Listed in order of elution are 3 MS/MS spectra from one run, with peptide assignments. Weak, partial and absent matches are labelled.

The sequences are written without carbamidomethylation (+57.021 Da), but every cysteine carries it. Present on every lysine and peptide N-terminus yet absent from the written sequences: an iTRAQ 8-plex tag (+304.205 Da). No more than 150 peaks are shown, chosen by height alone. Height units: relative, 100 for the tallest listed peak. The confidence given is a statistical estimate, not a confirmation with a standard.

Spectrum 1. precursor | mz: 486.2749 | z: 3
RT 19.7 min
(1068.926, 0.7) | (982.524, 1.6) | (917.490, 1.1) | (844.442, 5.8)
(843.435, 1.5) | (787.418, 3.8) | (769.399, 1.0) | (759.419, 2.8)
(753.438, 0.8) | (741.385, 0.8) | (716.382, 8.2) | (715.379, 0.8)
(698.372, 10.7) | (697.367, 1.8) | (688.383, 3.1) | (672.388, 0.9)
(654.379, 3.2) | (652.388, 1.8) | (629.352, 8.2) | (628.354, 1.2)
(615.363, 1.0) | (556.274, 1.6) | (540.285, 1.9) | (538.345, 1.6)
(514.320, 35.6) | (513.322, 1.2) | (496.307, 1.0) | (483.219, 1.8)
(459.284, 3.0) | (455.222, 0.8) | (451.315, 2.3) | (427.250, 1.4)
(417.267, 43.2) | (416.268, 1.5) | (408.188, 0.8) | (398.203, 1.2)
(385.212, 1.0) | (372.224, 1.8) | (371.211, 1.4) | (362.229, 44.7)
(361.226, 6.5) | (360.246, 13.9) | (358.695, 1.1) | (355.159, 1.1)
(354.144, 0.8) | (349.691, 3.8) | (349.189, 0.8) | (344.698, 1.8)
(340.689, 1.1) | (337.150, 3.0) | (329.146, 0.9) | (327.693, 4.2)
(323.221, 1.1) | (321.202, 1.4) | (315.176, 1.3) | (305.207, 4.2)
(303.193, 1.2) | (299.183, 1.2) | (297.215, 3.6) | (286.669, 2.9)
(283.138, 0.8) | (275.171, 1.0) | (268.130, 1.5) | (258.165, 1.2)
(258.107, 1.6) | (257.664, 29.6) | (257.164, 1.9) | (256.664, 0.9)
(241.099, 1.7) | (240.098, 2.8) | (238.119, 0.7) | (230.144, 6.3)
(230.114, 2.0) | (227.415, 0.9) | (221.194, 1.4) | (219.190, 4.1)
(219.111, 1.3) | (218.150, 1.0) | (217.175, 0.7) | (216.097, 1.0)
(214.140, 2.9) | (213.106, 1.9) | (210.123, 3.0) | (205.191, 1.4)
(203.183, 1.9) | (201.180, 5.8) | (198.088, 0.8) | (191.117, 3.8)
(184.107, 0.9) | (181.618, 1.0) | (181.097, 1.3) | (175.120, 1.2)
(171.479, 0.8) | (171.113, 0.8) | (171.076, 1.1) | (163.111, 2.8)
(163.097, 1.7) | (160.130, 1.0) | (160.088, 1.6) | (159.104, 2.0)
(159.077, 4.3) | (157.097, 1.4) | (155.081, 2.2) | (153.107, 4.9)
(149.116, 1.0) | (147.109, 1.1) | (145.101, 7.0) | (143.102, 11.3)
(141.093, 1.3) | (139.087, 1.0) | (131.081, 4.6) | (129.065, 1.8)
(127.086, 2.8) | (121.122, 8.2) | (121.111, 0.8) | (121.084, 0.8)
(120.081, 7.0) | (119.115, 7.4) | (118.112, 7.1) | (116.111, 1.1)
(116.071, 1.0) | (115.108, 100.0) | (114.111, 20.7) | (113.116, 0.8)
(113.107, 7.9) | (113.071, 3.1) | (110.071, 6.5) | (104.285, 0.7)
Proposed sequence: no peptide assigned
Neutral mass: 1455.803 Da

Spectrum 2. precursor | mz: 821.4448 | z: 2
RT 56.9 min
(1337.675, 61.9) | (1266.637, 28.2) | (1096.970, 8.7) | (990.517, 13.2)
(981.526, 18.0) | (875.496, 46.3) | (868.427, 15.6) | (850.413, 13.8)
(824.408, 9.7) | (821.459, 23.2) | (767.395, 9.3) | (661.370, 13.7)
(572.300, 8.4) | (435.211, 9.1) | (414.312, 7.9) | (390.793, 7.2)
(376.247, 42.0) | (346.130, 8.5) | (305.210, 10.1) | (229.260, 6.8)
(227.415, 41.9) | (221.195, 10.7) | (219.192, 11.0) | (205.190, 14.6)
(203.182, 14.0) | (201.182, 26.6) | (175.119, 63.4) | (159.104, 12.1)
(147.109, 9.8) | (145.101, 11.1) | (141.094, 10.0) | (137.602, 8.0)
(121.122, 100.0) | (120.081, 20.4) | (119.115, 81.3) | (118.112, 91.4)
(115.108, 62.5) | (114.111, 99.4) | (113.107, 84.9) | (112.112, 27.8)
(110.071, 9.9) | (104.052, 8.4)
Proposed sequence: AFEDTLLLMER - 0.85
Bonds covered: 6 of 10
Neutral mass: 1640.875 Da
Labelled peaks: 121.122 = tag reporter, 114.111 = tag reporter, 118.112 = tag reporter, 113.107 = tag reporter, 119.115 = tag reporter, 175.119 = y1, 115.108 = tag reporter, 875.496 = y7, 376.247 = b1, 1266.637 = y10, 981.526 = b6, 868.427 = b5, 850.413 = b5-H2O, 661.370 = y5, 990.517 = y8, 305.210 = intact tag, 767.395 = b4, 104.052 = imm M

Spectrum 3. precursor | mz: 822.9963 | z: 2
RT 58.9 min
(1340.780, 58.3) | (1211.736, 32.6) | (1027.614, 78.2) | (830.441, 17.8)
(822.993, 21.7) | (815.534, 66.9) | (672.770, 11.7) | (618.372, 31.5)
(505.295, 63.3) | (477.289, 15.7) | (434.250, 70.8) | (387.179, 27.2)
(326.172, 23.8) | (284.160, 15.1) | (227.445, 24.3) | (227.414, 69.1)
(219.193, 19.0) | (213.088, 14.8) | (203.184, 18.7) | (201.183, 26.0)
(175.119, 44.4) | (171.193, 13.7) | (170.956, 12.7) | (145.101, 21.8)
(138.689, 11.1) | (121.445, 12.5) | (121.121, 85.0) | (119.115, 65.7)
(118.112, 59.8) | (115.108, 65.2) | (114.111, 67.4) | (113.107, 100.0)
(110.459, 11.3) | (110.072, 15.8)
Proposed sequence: EALPDILTSIIR - 0.65
Neutral mass: 1643.978 Da
Labelled peaks: 113.107 = tag reporter, 121.121 = tag reporter, 1027.614 = y9, 434.250 = b1, 114.111 = tag reporter, 815.534 = y7, 119.115 = tag reporter, 115.108 = tag reporter, 505.295 = b2, 118.112 = tag reporter, 175.119 = y1, 1211.736 = y11, 618.372 = b3, 326.172 = internal-LPD, 822.993 = parent^2, 830.441 = b5, 477.289 = a2, 213.088 = internal-PD

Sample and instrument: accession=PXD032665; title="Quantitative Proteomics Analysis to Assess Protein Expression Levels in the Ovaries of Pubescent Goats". The sample analysed here came from Capra hircus. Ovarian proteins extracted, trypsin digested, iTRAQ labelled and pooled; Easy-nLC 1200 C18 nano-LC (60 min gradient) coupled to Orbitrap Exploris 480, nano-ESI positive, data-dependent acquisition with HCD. Conditions of this sample: strain: Anhui white goat; material: ovary; itraq mix: prepubertal and pubertal ovaries. Protease for the digest: trypsin.